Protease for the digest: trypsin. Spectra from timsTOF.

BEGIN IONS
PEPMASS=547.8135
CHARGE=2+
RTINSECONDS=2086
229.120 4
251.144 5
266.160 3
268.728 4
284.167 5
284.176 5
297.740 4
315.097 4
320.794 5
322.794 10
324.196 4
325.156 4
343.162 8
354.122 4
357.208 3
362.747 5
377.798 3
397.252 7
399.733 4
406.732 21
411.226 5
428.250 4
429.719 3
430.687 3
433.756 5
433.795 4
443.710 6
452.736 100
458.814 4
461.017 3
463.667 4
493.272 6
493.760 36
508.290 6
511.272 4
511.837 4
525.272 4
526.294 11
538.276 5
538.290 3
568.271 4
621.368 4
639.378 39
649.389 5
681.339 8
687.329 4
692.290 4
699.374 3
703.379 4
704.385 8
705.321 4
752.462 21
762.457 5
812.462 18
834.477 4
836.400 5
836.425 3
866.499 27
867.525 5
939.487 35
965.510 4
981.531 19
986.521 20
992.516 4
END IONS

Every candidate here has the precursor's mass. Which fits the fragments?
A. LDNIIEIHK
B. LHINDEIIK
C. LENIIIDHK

The answer is A.

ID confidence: very strong
Labelled peaks:
mz,ion
229.120,b2
266.160,y2-H2O
284.176,y2
325.156,b3-H2O
343.162,b3
397.252,y3
433.756,y7++
493.272,int IEIH
508.290,y4-H2O
526.294,y4
621.368,y5-H2O
639.378,y5
681.339,b6-NH3
752.462,y6
866.499,y7
981.531,y8